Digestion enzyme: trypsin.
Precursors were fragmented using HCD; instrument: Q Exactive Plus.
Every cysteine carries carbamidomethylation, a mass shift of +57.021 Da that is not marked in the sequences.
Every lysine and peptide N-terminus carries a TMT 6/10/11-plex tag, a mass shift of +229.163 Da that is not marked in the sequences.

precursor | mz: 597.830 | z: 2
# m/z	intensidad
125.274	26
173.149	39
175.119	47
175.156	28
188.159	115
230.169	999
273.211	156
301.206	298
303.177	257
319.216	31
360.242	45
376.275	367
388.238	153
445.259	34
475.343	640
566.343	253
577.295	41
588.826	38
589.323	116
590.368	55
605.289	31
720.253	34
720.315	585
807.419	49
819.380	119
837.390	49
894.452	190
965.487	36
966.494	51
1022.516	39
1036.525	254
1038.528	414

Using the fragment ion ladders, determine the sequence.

Precursor m/z 597.830 at 2+ works out to 1193.645 Da neutral mass.

y ions read from the C-terminal end; the starting point is water plus a proton (19.018):
y1 376.275: +357.257 = K(+229.16)
y2 475.343: +99.068 = V
y3 590.368: +115.025 = D
y5 807.419: +217.051 = a gap that fits C(+57.02) + G (order open)
y6 894.452: +87.033 = S
Taking the last y ion from MH+ leaves 300.20 = A with the terminal +229.16

b ladder, starting at 1.007 for a proton, read from the N-terminus:
b1 301.206: +300.199 = A with the terminal +229.16
b2 388.238: +87.032 = S
b3 445.259: +57.021 = G
b4 605.289: +160.030 = C(+57.02)
b5 720.315: +115.026 = D
b6 819.380: +99.065 = V
From the last b ion to the whole peptide (MH+, less water): 357.26 = K(+229.16)

Answer: the peptide is ASGCDVK, with calculated mass 1193.648 Da.

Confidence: firm, 99%
Ion assignments:
mz,ion
376.275,y1
475.343,y2
590.368,y3
807.419,y5
894.452,y6
301.206,b1
388.238,b2
445.259,b3
605.289,b4
720.315,b5
819.380,b6
273.211,a1
360.242,a2
577.295,a4
588.826,p-H2O^2
230.169,cleaved tag